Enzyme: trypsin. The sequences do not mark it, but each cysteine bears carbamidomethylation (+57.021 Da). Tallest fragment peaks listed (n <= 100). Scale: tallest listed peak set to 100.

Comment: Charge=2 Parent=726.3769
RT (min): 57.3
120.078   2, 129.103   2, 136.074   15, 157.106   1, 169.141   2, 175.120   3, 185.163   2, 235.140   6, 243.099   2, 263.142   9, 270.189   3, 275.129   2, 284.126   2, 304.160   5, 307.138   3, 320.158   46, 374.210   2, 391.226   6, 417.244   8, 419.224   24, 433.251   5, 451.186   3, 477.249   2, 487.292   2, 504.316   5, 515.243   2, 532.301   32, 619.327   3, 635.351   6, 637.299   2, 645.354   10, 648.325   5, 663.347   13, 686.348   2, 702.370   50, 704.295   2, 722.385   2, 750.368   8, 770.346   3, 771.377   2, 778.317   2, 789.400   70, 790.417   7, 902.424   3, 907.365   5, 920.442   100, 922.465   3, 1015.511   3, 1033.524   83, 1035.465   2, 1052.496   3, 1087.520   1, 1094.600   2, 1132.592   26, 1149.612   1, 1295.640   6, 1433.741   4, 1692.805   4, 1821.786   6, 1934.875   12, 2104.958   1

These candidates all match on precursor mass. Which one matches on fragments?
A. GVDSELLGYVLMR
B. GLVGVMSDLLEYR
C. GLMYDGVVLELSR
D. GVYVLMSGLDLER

(D)
Counting the matched b and y ions gives 5 for A, 2 for B, 1 for C and 16 for D.

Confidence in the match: 0.99
Marked peaks: y(1) +R 175.120 | y(2) +E 304.160 | y(3) +L 417.244 | y(5) +LD 645.354 | y(6) +G 702.370 | y(7) +S 789.400 | y(8) +M 920.442 | y(9) +L 1033.524 | y(10) +V 1132.592 | y(11) +Y 1295.640 | y(11)(2+) 648.325 | b(3) +GVY 320.158 | b(4) +V 419.224 | b(5) +L 532.301 | b(6) +M 663.347 | b(7) +S 750.368 | y(1)-H2O 157.106 | y(4)-NH3 515.243 | y(7)-H2O 771.377 | y(8)-H2O 902.424 | y(9)-H2O 1015.511 | a(2) 129.103 | a(4) 391.226 | a(5) 504.316 | a(6) 635.351 | a(7) 722.385 | immonium Y 136.074 | y(7)+i 790.417